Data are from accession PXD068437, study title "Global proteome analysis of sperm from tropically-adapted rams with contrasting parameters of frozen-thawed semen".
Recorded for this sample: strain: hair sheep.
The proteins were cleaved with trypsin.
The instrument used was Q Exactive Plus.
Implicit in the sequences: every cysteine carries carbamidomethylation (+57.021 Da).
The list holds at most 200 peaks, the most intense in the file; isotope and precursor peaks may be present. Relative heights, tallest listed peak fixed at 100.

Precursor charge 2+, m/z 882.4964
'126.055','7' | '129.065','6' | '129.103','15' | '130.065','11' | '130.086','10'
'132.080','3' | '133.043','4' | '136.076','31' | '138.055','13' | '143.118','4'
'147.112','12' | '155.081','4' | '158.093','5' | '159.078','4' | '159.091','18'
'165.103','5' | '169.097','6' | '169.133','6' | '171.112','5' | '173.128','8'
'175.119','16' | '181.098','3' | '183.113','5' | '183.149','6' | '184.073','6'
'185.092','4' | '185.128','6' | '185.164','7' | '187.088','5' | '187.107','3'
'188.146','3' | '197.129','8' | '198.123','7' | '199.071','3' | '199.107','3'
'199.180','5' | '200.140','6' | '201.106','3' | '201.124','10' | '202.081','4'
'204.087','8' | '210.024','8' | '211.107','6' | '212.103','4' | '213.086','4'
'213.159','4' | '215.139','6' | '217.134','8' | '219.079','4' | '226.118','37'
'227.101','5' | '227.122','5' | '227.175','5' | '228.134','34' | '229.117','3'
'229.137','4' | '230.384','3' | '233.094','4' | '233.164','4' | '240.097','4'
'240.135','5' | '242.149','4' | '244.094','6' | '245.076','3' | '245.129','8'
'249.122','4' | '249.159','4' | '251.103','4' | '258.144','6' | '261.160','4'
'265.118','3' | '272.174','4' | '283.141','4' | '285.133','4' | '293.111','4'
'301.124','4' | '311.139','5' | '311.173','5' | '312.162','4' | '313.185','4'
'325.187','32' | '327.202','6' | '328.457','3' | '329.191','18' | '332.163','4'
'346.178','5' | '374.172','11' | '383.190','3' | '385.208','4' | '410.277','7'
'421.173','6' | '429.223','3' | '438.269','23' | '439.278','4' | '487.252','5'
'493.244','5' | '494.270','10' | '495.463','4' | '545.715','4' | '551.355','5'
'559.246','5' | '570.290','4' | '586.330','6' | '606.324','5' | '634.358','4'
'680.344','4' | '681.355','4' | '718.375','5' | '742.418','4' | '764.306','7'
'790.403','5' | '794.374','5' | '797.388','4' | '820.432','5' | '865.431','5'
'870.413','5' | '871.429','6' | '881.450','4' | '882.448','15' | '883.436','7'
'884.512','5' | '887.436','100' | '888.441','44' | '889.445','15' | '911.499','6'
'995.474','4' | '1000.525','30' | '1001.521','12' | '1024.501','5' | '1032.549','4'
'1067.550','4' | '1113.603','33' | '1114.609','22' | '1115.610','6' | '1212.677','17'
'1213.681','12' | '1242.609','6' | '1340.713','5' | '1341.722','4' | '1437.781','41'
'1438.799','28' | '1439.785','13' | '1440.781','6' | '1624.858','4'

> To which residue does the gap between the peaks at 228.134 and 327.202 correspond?
Delta = 99.068; match: valine (V) (residue mass 99.068).

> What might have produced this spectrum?
* LNVPQVLLPFGQEPGR: 0.99

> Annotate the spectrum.
158.09 [y1-NH3], 175.12 [y1], 200.14 [a2], 211.11 [b2-NH3], 228.13 [b2], 229.14 [b2 M+1], 311.17 [int NVP], 312.16 [y3-NH3], 325.19 [int VPQ], 327.20 [b3], 329.19 [y3], 438.27 [int PQVL], 551.36 [int PQVLL], 634.36 [b6-NH3], 870.41 [y8-NH3], 887.44 [y8], 888.44 [y8 M+1], 889.45 [y8 M+2], 1000.53 [y9], 1001.52 [y9 M+1], 1113.60 [y10], 1114.61 [y10 M+1], 1115.61 [y10 M+2], 1212.68 [y11], 1213.68 [y11 M+1], 1437.78 [y13]